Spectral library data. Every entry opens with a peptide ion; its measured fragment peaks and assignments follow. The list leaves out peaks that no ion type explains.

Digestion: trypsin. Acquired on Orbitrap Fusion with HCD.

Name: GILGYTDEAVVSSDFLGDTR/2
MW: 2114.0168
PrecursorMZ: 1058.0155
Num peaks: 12
175.118 72 y(1)
276.166 93 y(2)
391.197 47 y(3)
708.365 36 y(6)
910.419 29 y(8)
997.456 84 y(9)
1096.526 100 y(10)
1195.597 43 y(11)
1266.622 46 y(12)
1510.693 30 y(14)
1511.697 30 y(14) 13C
1611.753 34 y(15)
Conf.: 99%